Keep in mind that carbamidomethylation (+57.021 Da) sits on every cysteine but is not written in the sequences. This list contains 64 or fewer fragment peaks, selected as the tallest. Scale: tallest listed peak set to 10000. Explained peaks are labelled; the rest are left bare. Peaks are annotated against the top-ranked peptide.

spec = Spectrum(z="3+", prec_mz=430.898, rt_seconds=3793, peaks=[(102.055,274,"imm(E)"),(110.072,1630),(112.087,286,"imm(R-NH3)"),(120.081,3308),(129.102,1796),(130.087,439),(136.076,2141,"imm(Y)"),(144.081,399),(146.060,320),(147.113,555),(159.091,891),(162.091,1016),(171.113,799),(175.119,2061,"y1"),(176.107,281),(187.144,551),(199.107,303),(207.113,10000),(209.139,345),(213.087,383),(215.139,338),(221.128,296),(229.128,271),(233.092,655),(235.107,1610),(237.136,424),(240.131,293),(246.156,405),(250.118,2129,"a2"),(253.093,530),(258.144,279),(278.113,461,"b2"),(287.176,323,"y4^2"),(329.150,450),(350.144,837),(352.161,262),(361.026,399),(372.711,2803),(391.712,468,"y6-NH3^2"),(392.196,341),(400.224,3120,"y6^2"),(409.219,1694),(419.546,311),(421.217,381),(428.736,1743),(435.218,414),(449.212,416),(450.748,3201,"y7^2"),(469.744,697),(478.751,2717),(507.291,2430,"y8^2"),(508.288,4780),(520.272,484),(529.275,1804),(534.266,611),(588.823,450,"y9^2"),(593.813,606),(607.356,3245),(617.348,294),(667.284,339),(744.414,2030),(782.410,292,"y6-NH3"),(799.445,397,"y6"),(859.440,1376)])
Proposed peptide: NYITPEELRR
Estimated probability: 99%
Modifications: none
Molecular formula: C56H91N17O18
Calculated mass: 1289.6728 Da
Bond coverage: 6 of 9
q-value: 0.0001
Protein: Alpha-actinin-3 (Actn3, O88990)
Species: Mus musculus
Measured neutral mass: 1289.672 Da
Likely also present: SFTPDHVVYAR (3+), giving 235.11 -> b2, 246.16 -> y2, 409.22 -> y3, 508.29 -> y4, 607.36 -> y5, 744.41 -> y6, 859.44 -> y7

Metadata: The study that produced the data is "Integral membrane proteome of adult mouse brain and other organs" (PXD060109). organism=Mus musculus. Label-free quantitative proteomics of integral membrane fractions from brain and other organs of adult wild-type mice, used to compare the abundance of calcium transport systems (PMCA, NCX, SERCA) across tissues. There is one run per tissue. Enzyme used for proteolysis: trypsin.